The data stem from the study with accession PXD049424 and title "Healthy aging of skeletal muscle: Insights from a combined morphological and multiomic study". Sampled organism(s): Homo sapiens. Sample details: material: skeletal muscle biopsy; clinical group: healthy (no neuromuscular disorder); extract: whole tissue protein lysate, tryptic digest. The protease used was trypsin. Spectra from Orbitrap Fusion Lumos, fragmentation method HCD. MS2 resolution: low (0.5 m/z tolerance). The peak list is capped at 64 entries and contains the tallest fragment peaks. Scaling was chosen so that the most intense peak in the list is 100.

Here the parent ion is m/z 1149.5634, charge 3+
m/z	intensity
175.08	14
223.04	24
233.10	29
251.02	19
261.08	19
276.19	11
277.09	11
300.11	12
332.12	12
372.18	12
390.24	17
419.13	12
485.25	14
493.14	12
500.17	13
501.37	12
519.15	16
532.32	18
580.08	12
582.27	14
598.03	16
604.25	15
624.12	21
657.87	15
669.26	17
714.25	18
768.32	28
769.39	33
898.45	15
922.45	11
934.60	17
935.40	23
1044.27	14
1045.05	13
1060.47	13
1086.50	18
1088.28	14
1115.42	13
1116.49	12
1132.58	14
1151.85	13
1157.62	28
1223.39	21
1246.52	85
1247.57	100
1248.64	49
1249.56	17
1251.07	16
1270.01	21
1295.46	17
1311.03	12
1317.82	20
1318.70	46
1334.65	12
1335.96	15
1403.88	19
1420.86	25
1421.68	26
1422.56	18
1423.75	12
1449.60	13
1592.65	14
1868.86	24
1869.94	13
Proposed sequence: SYIEGYVPSQADVAVFEAVSSPPPADLC[+57.0215]HALR isolated at M+1, probability 0.25; SYIEGYVPSQ[+0.9840]ADVAVFEAVSSPPPADLC[+57.0215]HALR, probability 0.05; something else, probability 0.70
Neutral mass: 3445.668 Da (M+1 peak)
Assigned peaks for the first candidate: 175.08 -> y1, 769.39 -> y6, 1246.52 -> y11, 624.12 -> y11++, 1420.86 -> y13, 1317.82 -> y25++, 251.02 -> b2, 493.14 -> b4, 1132.58 -> y10-NH3, 233.10 -> b2-H2O, 532.32 -> b5-H2O, 223.04 -> a2, 1421.68 -> y13 M+1